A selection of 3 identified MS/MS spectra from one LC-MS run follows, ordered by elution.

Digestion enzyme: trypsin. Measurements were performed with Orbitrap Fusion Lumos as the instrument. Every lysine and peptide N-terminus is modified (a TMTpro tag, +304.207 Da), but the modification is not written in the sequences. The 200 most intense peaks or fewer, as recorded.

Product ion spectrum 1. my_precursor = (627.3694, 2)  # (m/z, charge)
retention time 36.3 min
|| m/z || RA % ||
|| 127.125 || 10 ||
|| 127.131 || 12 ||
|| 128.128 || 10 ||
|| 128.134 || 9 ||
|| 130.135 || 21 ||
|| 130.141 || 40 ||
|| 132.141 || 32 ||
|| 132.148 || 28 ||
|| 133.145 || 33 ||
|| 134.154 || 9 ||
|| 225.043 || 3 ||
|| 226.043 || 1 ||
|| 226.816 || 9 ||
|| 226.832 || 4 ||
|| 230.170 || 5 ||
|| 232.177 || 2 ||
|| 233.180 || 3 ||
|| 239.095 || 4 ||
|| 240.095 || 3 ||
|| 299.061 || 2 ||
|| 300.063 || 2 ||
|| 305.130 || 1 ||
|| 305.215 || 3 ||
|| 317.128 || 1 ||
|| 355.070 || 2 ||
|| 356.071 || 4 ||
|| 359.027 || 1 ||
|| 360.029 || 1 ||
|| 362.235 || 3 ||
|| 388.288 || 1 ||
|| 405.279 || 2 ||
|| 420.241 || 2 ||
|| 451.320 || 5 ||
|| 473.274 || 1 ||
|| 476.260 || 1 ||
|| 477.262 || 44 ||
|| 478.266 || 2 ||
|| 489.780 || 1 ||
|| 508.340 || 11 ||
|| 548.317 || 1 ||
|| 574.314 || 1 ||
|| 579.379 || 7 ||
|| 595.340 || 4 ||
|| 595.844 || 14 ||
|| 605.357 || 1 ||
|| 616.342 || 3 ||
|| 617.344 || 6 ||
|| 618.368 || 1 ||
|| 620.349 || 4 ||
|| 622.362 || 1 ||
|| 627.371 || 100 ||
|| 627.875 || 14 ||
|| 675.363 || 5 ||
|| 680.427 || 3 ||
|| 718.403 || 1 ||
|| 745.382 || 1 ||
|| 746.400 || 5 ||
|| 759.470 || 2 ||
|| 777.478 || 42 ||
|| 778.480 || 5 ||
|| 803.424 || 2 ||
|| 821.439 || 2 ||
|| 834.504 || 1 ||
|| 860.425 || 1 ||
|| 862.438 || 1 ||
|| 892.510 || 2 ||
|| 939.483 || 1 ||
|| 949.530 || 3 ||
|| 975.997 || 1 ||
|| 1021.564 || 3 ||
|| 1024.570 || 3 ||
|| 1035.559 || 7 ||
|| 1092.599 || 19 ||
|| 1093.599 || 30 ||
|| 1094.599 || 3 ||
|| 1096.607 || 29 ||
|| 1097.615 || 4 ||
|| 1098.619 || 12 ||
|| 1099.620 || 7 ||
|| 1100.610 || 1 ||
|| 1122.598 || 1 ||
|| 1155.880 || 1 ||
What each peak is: 127.125 reporter, 127.131 reporter, 128.128 reporter, 128.134 reporter, 130.135 reporter, 130.141 reporter, 132.141 reporter, 132.148 reporter, 133.145 reporter, 134.154 reporter, 305.215 cleaved tag, 362.235 b1, 451.320 y1, 477.262 b2, 478.266 b2 isotope, 508.340 y2, 574.314 b3, 579.379 y3, 618.368 p-H2O++, 627.371 p++, 627.875 p++ isotope, 675.363 b4, 680.427 y4, 718.403 a5, 746.400 b5, 759.470 y5-H2O, 777.478 y5, 778.480 y5 isotope, 803.424 b6, 892.510 y6
Best candidate: GDPTAGK
Chance of being right: 99%

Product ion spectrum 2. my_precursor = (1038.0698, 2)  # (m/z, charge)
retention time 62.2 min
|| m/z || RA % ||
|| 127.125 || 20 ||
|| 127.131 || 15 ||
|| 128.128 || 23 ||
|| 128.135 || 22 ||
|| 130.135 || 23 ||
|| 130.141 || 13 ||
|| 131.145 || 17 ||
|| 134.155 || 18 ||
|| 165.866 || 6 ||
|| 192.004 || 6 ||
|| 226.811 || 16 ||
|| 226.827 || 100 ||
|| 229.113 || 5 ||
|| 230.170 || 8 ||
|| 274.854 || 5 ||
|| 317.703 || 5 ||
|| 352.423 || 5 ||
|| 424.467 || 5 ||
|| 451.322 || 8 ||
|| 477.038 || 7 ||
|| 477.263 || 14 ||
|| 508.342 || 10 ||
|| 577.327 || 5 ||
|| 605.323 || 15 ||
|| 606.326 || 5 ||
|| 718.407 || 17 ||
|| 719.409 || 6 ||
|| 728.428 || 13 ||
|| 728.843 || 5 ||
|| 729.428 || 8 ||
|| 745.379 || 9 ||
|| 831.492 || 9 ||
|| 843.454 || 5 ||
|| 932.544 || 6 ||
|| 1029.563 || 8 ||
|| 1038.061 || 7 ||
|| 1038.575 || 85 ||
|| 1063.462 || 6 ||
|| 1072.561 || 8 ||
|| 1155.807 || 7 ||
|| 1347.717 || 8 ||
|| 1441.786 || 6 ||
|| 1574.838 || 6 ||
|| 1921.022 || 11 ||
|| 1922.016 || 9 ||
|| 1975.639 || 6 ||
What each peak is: 127.125 reporter, 127.131 reporter, 128.128 reporter, 128.135 reporter, 130.135 reporter, 130.141 reporter, 131.145 reporter, 134.155 reporter, 451.322 y1, 477.263 b2, 508.342 y2, 577.327 a4, 605.323 b4, 606.326 b4 isotope, 718.407 b5, 719.409 b5 isotope, 728.428 y4, 729.428 y4 isotope, 831.492 b6, 843.454 y5, 932.544 b7, 1029.563 p-NH3++, 1072.561 y7, 1347.717 b11
Best candidate: GDGAILTATQN(deam)GYGK
Chance of being right: 99%

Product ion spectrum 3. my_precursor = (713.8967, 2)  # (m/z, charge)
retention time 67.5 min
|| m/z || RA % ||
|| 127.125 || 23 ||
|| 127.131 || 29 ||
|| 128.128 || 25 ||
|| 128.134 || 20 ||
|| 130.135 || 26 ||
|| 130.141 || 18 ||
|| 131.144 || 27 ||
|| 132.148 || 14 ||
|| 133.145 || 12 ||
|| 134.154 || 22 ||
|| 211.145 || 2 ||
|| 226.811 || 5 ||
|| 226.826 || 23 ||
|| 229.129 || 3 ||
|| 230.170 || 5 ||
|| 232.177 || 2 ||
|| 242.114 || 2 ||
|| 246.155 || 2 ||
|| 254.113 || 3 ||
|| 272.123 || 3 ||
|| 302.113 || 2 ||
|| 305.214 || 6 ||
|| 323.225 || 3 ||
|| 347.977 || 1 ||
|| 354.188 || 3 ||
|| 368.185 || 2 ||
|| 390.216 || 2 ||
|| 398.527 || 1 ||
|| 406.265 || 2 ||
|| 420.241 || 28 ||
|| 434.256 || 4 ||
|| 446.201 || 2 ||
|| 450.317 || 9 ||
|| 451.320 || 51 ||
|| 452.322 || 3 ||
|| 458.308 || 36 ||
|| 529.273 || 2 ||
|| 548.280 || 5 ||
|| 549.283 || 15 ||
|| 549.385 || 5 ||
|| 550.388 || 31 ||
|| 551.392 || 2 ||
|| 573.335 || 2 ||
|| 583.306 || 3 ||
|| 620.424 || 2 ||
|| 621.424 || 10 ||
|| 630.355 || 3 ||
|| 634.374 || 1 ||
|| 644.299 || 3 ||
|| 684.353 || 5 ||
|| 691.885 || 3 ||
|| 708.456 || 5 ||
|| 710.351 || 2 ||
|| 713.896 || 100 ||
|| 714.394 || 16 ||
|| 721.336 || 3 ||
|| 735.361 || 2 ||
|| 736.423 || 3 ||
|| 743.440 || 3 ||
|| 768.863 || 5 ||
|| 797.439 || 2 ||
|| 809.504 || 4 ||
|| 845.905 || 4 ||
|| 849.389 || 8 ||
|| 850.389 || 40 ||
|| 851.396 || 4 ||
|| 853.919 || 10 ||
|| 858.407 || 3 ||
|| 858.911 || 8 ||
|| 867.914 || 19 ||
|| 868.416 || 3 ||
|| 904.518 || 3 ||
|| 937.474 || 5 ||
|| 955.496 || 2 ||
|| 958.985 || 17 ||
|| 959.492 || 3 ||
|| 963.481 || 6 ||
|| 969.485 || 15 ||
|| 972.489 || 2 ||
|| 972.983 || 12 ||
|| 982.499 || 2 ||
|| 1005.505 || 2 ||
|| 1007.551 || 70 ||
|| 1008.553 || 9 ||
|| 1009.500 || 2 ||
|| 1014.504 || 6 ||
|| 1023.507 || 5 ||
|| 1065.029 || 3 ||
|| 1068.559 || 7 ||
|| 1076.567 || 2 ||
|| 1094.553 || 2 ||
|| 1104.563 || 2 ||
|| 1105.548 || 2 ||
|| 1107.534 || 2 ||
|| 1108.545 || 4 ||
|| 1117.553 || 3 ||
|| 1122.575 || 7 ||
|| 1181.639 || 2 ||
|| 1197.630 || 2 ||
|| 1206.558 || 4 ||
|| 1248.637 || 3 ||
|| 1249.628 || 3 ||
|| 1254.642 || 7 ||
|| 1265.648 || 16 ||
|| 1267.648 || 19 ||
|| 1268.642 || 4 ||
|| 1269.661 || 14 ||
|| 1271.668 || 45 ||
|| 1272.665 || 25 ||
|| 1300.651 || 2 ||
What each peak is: 127.125 reporter, 127.131 reporter, 128.128 reporter, 128.134 reporter, 130.135 reporter, 130.141 reporter, 131.144 reporter, 132.148 reporter, 133.145 reporter, 134.154 reporter, 229.129 y2-NH3, 246.155 y2, 272.123 internal GDV, 305.214 cleaved tag, 420.241 b1, 458.308 y4, 573.335 y5, 583.306 b2, 630.355 y6, 684.353 b3, 713.896 p++, 714.394 p++ isotope, 743.440 y7, 797.439 b4, 969.485 b6, 1007.551 y9, 1008.553 y9 isotope, 1068.559 b7, 1181.639 b8
Best candidate: N(deam)YTIGDVIAR
Chance of being right: 99%